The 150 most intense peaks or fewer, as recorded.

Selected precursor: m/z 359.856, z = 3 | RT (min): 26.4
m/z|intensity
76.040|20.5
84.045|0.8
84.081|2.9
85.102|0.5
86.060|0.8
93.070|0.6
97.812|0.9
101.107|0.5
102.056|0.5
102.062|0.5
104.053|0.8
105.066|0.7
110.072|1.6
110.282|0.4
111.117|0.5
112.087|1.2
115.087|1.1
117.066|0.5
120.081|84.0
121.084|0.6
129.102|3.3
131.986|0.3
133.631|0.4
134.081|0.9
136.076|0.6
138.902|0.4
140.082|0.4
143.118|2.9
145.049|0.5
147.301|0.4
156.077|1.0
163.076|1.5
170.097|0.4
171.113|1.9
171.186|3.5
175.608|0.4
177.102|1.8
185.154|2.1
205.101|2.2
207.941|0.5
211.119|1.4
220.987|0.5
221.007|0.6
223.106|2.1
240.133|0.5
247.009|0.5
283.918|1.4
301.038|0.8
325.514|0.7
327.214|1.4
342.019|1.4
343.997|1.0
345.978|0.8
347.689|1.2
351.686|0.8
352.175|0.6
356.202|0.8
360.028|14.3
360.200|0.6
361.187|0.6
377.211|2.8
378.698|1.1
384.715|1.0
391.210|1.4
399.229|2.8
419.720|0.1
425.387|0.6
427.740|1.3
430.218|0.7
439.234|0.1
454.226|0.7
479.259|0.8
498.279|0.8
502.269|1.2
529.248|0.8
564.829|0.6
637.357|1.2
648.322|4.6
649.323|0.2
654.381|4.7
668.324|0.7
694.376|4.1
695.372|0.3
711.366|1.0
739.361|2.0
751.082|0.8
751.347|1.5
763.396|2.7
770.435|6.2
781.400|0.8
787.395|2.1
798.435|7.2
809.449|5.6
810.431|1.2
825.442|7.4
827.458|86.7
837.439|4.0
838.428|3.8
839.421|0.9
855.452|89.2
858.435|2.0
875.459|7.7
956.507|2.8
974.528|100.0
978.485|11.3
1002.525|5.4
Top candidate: VARGGGRGSGFG - near certain
Elemental formula: C44H72N18O14 | Calculated monoisotopic mass: 1076.5475 Da | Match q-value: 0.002 | Precursor neutral mass: 1076.546 Da
Interpreted peaks: y1 = 76.040, imm R-NH3 = 112.087, imm F = 120.081, imm F iso1 = 121.084, a2 = 143.118, b2 = 171.113, y2 = 223.106, b3 = 327.214, b8-NH3++ = 347.689, b8++ = 356.202, b9-NH3++ = 391.210, b10-NH3++ = 419.720, y10++ = 454.226, b6 = 498.279, b7-NH3 = 637.357, b7 = 654.381, b8-NH3 = 694.376, y9 = 751.347, a9 = 770.435, b9-NH3 = 781.400, b9 = 798.435, a10 = 827.458, b10-H2O = 837.439, b10-NH3 = 838.428, b10 = 855.452, a11 = 974.528, y11 = 978.485, b11 = 1002.525

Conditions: The sample under study is from Homo sapiens. Conditions of this sample: material: tooth enamel (archaeological remains). The analysis was done without digesting the sample with a protease. Mass spectrometer used: Q Exactive.